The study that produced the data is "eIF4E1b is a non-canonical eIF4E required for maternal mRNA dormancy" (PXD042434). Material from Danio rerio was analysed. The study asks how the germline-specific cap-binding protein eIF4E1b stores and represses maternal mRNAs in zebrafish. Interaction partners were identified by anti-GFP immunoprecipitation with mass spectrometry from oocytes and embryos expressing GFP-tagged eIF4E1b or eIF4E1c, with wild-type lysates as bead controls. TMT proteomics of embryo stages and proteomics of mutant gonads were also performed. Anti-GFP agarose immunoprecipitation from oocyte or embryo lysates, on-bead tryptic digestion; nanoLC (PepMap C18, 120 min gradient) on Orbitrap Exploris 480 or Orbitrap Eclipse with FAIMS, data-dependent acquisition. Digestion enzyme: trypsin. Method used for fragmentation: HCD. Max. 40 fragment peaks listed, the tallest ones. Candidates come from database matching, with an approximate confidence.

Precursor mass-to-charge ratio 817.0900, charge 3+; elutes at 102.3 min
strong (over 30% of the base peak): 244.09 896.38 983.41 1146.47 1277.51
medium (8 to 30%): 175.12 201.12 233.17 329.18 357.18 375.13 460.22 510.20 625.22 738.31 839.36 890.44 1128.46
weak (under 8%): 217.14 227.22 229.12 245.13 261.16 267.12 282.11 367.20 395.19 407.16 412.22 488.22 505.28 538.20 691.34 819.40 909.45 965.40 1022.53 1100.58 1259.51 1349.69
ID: FLYVDRN(deam)LVNNPLAQADWATK 0.55; or FLYVDRNLVN(deam)NPLAQADWATK 0.15; or FLYVDRNLVNN(deam)PLAQADWATK 0.10
Positional isomers that this scan does not fully resolve.
From protein: Myosin-9 isoform X1 (myh9b, A0AC58J082) | Organism: Danio rerio | Observed mass: 2448.248 Da
Identified fragments, assuming the first: 233.17 [a2]; 261.16 [b2]; 505.28 [y4]; 691.34 [y6]; 819.40 [y7]; 890.44 [y8]; 909.45 [b7]; 1022.53 [b8]; 1100.58 [y10]; 1349.69 [b11]